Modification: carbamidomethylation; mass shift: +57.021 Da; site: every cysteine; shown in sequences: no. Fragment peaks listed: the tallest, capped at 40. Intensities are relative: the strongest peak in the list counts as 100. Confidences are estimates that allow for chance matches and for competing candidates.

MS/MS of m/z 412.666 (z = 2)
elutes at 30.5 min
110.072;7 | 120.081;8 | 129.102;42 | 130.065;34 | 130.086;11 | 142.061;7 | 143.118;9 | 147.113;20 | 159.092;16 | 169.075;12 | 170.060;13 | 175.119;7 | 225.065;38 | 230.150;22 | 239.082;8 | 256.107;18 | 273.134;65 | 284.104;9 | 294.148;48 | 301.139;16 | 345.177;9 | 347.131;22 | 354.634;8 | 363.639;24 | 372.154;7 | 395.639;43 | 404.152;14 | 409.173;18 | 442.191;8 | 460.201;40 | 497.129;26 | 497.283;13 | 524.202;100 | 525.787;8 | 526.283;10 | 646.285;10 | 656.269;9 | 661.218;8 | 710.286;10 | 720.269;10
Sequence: NWDDM[+15.9949]K [high]
Modified residues: oxidation on M5
Molecular formula: C34H49N9O13S
Explained intensity: 57%
Protein's organism: Homo sapiens
Peak annotations:
110.072;7 "?" | 120.081;8 "?" | 129.102;42 "y1-H2O" | 130.065;34 "?" | 130.086;11 "y1-NH3" | 142.061;7 "?" | 143.118;9 "?" | 147.113;20 "y1" | 159.092;16 "imm(W)" | 169.075;12 "?" | 170.060;13 "?" | 175.119;7 "?" | 225.065;38 "?" | 230.150;22 "y2-CH4SO" | 239.082;8 "?" | 256.107;18 "?" | 273.134;65 "a2" | 284.104;9 "b2-NH3" | 294.148;48 "y2" | 301.139;16 "?" | 345.177;9 "y3-CH4SO" | 347.131;22 "y5-NH3 2+" | 354.634;8 "?" | 363.639;24 "?" | 372.154;7 "?" | 395.639;43 "?" | 404.152;14 "parent-NH3 2+" | 409.173;18 "y3" | 442.191;8 "?" | 460.201;40 "y4-CH4SO" | 497.129;26 "?" | 497.283;13 "?" | 524.202;100 "y4" | 525.787;8 "?" | 526.283;10 "?" | 646.285;10 "y5-CH4SO" | 656.269;9 "?" | 661.218;8 "?" | 710.286;10 "y5" | 720.269;10 "?"

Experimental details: Source species: Homo sapiens. Proteins were cut into peptides with trypsin. Precursors were fragmented using HCD.